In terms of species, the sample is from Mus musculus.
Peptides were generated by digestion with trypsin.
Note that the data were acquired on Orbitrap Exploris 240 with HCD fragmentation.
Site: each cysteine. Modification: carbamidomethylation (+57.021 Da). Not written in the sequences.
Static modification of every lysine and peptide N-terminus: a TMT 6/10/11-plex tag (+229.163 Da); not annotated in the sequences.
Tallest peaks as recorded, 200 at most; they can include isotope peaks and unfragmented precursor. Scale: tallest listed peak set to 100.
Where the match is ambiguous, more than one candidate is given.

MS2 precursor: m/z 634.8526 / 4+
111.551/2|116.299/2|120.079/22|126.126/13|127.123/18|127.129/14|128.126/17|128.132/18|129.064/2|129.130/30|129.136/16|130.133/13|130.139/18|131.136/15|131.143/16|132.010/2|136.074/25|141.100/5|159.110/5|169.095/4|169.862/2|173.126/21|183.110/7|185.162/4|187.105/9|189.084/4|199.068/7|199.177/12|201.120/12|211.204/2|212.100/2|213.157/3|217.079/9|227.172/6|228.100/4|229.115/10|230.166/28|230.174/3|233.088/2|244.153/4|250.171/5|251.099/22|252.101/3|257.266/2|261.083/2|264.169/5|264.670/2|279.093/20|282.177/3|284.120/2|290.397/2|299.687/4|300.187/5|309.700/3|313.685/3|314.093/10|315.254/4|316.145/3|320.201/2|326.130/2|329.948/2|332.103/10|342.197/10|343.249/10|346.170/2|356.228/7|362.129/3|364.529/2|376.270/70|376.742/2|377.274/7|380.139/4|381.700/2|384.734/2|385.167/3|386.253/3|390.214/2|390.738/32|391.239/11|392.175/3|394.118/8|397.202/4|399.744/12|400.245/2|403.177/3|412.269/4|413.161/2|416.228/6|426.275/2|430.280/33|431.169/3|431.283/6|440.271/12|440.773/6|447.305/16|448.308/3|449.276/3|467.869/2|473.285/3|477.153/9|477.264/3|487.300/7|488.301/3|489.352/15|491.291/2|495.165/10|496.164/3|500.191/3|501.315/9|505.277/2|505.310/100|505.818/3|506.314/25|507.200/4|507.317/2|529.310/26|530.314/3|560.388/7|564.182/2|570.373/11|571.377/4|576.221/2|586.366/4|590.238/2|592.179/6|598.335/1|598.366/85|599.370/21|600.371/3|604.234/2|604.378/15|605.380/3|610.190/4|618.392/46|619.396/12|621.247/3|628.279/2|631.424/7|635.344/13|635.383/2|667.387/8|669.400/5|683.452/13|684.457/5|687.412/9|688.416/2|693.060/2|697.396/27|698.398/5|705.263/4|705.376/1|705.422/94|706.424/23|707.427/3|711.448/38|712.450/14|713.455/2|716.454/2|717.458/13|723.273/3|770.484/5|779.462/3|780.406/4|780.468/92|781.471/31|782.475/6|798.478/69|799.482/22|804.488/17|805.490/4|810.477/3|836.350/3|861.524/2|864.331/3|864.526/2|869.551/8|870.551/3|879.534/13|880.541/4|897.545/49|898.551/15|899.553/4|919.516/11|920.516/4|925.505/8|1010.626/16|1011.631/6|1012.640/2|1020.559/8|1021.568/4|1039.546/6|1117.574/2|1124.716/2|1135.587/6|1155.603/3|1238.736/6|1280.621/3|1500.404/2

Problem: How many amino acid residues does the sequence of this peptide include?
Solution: Length: 19 residues.

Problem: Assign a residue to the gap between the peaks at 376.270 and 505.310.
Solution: The two peaks differ by 129.040; this matches glutamate (E), residue mass 129.043.

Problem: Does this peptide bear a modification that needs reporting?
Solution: No, there is none to report.

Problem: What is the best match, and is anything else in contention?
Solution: LSPALSVILDYDTDVSLEK
Confidence: high, 99%
Next best: n/a

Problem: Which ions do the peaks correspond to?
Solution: y2 (505.310), y4 (705.422), b6-18 (780.468), b4 (598.366), y1 (376.270), b6 (798.478), b7 (897.545), y3 (618.392), b5 (711.448), b2 (430.280), b6-18 13C (781.471), tag reporter (129.130), tag ion (230.166), immonium Y (136.074), y2 13C (506.314), y4 13C (706.424), b6 13C (799.482), int. DY-28 (251.099), b4 13C (599.370), int. LS-28 (173.126), int. DY (279.093), tag reporter (127.123), tag reporter (128.132), tag reporter (130.139), y5 (804.488), tag reporter (128.126), tag reporter (129.136), tag reporter (131.143), b8 (1010.626), tag reporter (131.136), b7 13C (898.551), tag reporter (127.129), b5 13C (712.450), tag reporter (126.126), b7-18 (879.534), tag reporter (130.133), a5 (683.452), int. IL-28 (199.177), int. LS (201.120), y3 13C (619.396), a4 (570.373), y6 (919.516), b1 (343.249), int. DYDT (495.165), int. DTD-18 (314.093), int. ILD (342.197), int. LD (229.115), int. DTD (332.103), y4-18 (687.412), int. SV (187.105), int. DT (217.079), y7 (1020.559), int. DYD (394.118), a7 (869.551), y2-18 (487.300), int. DT-18 (199.068), int. LS-18 (183.110), y1 13C (377.274), b6-18 13C2 (782.475), int. IL (227.172), b8 13C (1011.631), y8 (1135.587), b10 (1238.736), b2 13C (431.283), a6 (770.484), int. SV-28 (159.110), int. LSV (300.187), a5 13C (684.457), int. PA-28 (141.100), int. YDT (380.139), a1 (315.254), int. LDYD (507.200), b2-18 (412.269), b7 13C2 (899.553), b7-18 13C (880.541), y2-18^2+ (244.153), int. VI-28 (185.162), y6 13C (920.516), int. PA (169.095), a4 13C (571.377), y5 13C (805.490), y7 13C (1021.568), int. DT-28 (189.084), b4 13C2 (600.371), y2-18 13C (488.301), int. PAL (282.177), y3^2+ (309.700), int. DTDV (431.169), int. TDVS (403.177), int. DY-28 13C (252.101), a7 13C (870.551), int. TDV (316.145), int. LDY (392.175), int. DYDT 13C (496.164), int. YDT-18 (362.129), int. VI (213.157), y4 13C2 (707.427), b8 13C2 (1012.640), b5 13C2 (713.455), y4-18 13C (688.416), y2 13C2 (507.317), y8-18 (1117.574)